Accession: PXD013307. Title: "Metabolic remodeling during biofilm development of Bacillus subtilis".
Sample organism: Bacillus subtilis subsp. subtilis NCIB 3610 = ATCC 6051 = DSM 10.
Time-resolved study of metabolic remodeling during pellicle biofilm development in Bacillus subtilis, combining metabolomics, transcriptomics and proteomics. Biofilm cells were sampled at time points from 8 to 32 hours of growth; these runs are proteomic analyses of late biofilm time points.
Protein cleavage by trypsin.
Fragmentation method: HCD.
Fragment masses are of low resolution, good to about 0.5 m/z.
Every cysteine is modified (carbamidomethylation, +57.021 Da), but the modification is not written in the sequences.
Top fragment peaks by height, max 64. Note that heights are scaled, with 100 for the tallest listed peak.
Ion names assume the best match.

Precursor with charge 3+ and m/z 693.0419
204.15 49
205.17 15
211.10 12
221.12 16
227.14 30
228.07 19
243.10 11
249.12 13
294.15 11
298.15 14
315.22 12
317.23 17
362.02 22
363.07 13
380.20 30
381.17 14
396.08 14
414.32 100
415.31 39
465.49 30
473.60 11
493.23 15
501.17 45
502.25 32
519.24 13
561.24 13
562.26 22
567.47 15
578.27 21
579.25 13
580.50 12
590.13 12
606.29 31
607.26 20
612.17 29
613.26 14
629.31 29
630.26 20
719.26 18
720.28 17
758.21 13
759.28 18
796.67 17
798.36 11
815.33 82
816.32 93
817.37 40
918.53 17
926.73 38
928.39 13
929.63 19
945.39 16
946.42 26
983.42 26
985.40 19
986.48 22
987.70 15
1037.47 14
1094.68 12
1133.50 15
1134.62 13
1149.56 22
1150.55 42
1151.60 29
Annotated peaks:
204.15  y2
227.14  b2
315.22  y6++
317.23  y3
414.32  y4
415.31  y4 isotope
493.23  y10++
501.17  y5
606.29  b5
629.31  y6
758.21  y7
798.36  y8-NH3 or b7-H2O
815.33  y8
816.32  b7
817.37  b7 isotope
945.39  b8
985.40  y10
1149.56  b10
Putative peptide: ILNQHPLEFGLGEQSPLGK
Conf.: firm, 99%
Mods: none
Elemental formula: C94H149N25O28
Share of listed intensity explained: 44%
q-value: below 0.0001
From protein: SPbeta prophage-derived aminoglycoside N(3')-acetyltransferase-like protein YokD (yokD, O32003)
Residues: 144-162
Organism: Bacillus subtilis
Precursor neutral mass: 2076.104 Da
Order not fixed by the main ion series: N3-H5, P6-L7, G18-K19